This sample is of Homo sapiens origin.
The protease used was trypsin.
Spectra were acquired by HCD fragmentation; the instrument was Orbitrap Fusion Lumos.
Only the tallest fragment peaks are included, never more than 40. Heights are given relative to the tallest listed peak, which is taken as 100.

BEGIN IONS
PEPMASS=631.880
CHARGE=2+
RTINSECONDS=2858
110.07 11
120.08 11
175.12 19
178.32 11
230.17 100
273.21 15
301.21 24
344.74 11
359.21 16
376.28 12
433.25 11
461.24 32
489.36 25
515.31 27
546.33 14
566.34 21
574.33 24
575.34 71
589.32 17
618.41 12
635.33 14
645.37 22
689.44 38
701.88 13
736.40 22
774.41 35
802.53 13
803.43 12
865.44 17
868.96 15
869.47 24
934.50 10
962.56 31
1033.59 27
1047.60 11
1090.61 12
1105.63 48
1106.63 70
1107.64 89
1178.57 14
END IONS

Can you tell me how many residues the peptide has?
8 amino acid residues.

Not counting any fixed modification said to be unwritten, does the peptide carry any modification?
Yes, it bears a TMT 6/10/11-plex tag on K8.

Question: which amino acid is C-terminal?
The residue is lysine (K).

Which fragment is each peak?
120.08 → Imm-F
230.17 → cleaved tag
376.28 → y1
461.24 → internal FAEL
489.36 → y2
546.33 → a4
574.33 → b4
618.41 → y3
645.37 → b5
689.44 → y4
774.41 → b6

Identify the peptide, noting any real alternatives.
1) RRNFAELK(tmt), 99%

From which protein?
Large ribosomal subunit protein uL30 (RPL7, P18124), residues 22 to 29.

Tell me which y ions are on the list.
y1, y2, y3 and y4.

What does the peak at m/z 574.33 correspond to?
Peak m/z 574.33 -> b4: the first 4 residues (RRNF), charge 1+.